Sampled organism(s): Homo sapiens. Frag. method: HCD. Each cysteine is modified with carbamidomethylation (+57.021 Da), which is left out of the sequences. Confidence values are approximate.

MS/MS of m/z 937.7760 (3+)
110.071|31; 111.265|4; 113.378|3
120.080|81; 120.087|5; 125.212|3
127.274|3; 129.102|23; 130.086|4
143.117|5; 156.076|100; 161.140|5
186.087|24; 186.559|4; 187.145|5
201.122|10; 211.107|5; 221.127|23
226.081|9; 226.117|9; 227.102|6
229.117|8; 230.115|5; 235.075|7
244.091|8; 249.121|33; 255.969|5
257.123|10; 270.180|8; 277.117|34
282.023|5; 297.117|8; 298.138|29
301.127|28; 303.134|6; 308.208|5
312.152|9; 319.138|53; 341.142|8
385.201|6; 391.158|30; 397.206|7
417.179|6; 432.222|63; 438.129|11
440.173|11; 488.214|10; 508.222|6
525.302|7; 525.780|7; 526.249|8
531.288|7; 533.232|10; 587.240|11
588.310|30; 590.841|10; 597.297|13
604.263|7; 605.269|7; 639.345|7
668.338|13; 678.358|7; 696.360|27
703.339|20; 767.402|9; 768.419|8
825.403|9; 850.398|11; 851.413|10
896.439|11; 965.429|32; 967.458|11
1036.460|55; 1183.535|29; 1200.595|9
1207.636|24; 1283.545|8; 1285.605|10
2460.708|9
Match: FENAAAGNKPEAVEVTFADFDGVLYH, probability 99%
Mods: none
Chemical formula: C128H183N31O41
Intensity explained: 65%
Species: Homo sapiens
Precursor neutral mass: 2810.306 Da
Stretches of unproven order: F1-E2, G7-T16
Peaks accounted for:
  156.08 y1
  319.14 y2
  432.22 y3
  531.29 y4
  588.31 y5
  703.34 y6
  850.40 y7
  965.43 y8
  1036.46 y9
  1183.54 y10
  277.12 b2
  391.16 b3
  533.23 b5
  604.26 b6
  301.13 y2-H2O
  587.24 b6-NH3
  249.12 a2
  186.09 int(NA)
  201.12 int(VT)
  211.11 int(VE-H2O)
  226.08 int(EN-H2O)
  227.10 int(PE)
  229.12 int(VE)
  244.09 int(EN)
  257.12 int(NAA)
  270.18 int(GVL)
  298.14 int(PEA)
  397.21 int(PEAV)
  526.25 int(PEAVE)
  110.07 Imm-H
  120.08 Imm-F